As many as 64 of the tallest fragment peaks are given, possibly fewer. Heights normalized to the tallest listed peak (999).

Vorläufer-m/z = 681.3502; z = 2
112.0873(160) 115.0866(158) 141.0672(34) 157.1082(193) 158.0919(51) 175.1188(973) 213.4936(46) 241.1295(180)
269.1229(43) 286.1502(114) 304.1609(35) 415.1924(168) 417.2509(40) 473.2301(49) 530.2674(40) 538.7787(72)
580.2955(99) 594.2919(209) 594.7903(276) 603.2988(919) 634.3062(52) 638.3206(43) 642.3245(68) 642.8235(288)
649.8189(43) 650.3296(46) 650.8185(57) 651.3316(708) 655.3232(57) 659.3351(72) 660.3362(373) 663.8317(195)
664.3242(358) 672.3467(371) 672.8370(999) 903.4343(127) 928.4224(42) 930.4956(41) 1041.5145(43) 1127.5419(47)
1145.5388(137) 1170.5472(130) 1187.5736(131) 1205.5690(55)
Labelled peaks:
112.09	imm(R-NH3)
157.11	y1-H2O
158.09	y1-NH3
175.12	y1
269.12	b2-NH3
286.15	b2
304.16	y2
415.19	b3
473.23	b7²⁺
530.27	y8-NH3²⁺
538.78	y8²⁺
594.29	b9²⁺
594.79	y9-NH3²⁺
603.30	y9²⁺
672.35	p-H2O²⁺
672.84	p-NH3²⁺
928.42	b7-NH3
1041.51	b8-NH3
1170.55	b9-NH3
1187.57	b9
Plausible peptides: {"REESWTRLER": "99%"}
Mods: none
Chemical formula: C57H92N20O19
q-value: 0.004
Neutral mass: 1360.686 Da
Order not shown by the fragments: S4-R7

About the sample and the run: Sample origin: Hyphomicrobium sp. MC8b. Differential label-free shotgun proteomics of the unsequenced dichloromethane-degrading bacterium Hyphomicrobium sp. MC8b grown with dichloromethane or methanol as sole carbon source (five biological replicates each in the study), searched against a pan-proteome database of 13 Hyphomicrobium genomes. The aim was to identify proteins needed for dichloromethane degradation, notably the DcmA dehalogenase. Conditions of this sample: strain: MC8b; material: cells; medium: mineral minimal medium; time: exponential phase; genome: PRJEB40967. The sample was digested using trypsin. Data were collected on Q Exactive HF.